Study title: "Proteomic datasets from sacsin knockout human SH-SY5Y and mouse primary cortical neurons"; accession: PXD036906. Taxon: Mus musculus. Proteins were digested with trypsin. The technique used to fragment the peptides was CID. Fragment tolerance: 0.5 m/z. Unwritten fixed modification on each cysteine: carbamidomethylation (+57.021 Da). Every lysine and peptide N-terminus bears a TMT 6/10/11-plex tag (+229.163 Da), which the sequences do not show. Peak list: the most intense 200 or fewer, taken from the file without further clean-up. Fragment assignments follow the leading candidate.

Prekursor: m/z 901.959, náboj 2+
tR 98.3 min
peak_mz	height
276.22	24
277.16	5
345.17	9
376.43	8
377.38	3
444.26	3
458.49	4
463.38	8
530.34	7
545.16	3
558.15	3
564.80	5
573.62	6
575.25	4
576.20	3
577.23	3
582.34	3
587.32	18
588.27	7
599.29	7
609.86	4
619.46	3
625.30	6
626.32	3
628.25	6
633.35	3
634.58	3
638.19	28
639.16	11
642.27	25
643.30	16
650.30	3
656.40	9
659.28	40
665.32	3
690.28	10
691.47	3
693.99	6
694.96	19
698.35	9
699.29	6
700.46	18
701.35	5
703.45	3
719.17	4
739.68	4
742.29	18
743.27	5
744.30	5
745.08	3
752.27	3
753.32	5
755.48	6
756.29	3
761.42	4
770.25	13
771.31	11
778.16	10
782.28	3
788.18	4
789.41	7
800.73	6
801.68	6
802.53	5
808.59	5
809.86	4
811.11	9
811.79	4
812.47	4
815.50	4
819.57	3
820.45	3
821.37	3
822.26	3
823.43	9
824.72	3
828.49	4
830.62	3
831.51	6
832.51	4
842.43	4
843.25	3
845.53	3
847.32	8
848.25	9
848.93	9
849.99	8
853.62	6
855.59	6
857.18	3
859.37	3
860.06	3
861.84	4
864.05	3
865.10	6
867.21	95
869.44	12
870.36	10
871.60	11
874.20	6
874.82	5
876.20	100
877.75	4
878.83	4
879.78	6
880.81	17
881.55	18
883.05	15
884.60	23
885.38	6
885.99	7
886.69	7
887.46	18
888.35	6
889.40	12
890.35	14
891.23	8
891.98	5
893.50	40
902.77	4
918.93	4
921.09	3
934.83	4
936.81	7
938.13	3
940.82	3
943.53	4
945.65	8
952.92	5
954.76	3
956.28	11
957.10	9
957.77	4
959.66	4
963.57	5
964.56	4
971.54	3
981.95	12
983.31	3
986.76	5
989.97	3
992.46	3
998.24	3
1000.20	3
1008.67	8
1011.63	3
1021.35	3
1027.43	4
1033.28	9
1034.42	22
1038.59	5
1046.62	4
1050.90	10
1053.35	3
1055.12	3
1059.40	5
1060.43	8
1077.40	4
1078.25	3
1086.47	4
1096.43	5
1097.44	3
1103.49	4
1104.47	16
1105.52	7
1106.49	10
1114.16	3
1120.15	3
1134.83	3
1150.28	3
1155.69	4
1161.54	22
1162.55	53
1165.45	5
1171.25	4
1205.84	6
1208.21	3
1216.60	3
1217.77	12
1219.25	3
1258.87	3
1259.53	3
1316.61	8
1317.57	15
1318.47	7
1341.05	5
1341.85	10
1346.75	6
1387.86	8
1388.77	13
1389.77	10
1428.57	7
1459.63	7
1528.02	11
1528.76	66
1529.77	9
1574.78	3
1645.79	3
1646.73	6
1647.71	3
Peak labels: [(276.22, "y2 +TR"), (545.16, "y5 +PGD"), (642.27, "y6 +P"), (770.25, "y7 +Q"), (956.28, "y9 +GE"), (1103.49, "y10 +F"), (1216.60, "y11 +L"), (345.17, "b1 +D"), (587.32, "b3 +LE"), (700.46, "b4 +L"), (847.32, "b5 +F"), (1161.54, "b8 +GEQ"), (588.27, "b3+i"), (701.35, "b4+i"), (957.10, "y9+i")]
Potential peptides: {"DLELFGEQPPGDTR": "fairly confident"}
Molecular formula: C76[13C]4H124N19[15N]O27
Calculated monoisotopic mass: 1801.9049 Da
Bond coverage: 8 of 13
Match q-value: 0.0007
Measured neutral mass: 1801.903 Da
Order not fixed by the main ion series: L2-E3, G6-E7, P10-D12, T13-R14